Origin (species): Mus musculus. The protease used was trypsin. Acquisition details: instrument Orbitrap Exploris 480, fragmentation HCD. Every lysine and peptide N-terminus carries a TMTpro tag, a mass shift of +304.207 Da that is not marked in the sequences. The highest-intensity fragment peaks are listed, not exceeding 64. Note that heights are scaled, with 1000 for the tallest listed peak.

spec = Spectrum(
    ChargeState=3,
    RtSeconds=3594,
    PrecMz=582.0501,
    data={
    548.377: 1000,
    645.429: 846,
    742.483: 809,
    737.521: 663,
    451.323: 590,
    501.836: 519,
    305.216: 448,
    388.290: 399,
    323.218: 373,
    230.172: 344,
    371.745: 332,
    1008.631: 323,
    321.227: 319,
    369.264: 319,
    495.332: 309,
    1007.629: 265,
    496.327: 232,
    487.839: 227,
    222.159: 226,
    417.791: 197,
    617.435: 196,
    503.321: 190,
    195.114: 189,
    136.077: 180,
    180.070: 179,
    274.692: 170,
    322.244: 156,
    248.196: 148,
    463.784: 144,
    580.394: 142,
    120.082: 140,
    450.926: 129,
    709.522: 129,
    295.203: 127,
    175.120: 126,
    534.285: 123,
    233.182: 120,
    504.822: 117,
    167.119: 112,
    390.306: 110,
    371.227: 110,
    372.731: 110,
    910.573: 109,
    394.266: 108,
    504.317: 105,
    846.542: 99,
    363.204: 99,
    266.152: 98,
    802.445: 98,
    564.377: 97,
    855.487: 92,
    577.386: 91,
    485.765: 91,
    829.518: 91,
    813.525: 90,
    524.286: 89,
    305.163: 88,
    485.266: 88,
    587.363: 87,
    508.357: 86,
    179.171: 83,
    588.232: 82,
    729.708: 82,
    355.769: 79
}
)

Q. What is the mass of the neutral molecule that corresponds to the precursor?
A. Taking the proton mass 1.00728 off the m/z and then multiplying by 3 gives 1743.128 Da.

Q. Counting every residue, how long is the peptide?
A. The peptide has 8 residues.

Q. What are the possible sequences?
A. KPPAPPPK
Certainty: 99%

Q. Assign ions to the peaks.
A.
451.323 y1
548.377 y2
274.692 y2^2
645.429 y3
323.218 y3^2
742.483 y4
371.745 y4^2
813.525 y5
910.573 y6
1007.629 y7
504.317 y7^2
737.521 b1
369.264 b1^2
417.791 b2^2
501.836 b4^2
709.522 a1
167.119 int. PP-28
195.114 int. PP
266.152 int. PPA
363.204 int. PPAP
305.216 whole tag
504.822 y7^2+i
1008.631 y7+i